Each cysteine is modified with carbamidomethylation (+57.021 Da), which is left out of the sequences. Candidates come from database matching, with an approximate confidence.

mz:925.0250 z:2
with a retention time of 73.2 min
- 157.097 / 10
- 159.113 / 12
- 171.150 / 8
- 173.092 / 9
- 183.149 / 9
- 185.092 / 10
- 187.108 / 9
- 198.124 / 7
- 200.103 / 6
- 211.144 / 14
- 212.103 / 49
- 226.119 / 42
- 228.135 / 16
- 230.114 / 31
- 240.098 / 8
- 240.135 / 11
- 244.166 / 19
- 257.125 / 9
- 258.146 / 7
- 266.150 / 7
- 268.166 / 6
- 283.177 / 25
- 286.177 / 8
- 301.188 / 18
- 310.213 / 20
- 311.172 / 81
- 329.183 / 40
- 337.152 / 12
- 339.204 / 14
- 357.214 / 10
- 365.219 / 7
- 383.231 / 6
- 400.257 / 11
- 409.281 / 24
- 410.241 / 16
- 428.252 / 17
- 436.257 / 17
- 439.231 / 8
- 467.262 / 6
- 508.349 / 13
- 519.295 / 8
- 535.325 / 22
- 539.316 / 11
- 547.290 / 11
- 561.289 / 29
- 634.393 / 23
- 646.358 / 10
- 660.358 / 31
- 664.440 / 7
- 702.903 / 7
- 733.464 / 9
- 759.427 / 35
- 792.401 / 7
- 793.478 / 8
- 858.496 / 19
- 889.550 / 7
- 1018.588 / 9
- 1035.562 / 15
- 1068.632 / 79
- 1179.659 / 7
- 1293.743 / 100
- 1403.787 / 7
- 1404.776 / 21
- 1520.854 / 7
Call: AASVVQPQPLVVVK[Formyl]EEK
Certainty: 0.85
Close rivals: none
Modifications: formylation on K14
Theoretical neutral mass: 1848.0357 Da
Mass error: -0.1 ppm
Bonds covered: 9 of 16
Order taken from the database: A1-S3, P7-Q8, P9-L10, K14-K17
Matched peaks: {"1293.74": "y11", "311.17": "b4-H2O", "1068.63": "y9", "212.10": "b3-H2O", "226.12": "int. QP", "329.18": "b4", "759.43": "y6", "230.11": "b3", "660.36": "y5", "561.29": "y4", "409.28": "int. PLVV", "634.39": "int. PQPLVV", "535.33": "int. PQPLV", "1404.78": "y12-NH3", "310.21": "int. PLV", "858.50": "y7", "301.19": "a4", "436.26": "int. PQPL", "428.25": "b5", "228.14": "int. VQ", "410.24": "b5-H2O", "339.20": "int. QPL", "211.14": "int. PL", "508.35": "int. PLVVV", "159.11": "int. SV-CO", "400.26": "a5", "357.21": "int. ASVV", "187.11": "int. SV", "183.15": "int. PL-CO", "286.18": "int. SVV", "1403.79": "y12-H2O", "1179.66": "y10-NH3", "258.15": "y2-H2O", "198.12": "int. QP-CO", "664.44": "int. PLVVVK[Formyl]", "268.17": "int. SVV-H2O"}

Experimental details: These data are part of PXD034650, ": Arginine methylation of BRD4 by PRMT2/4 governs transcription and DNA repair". The biological source of the sample is Homo sapiens. The sample: strain: HEK293T; material: Myc-BRD4 immunoprecipitate gel band; genotype: overexpression of Myc-BRD4. Digestion protease: trypsin. The instrument was Orbitrap Fusion Lumos, and the fragmentation method was HCD.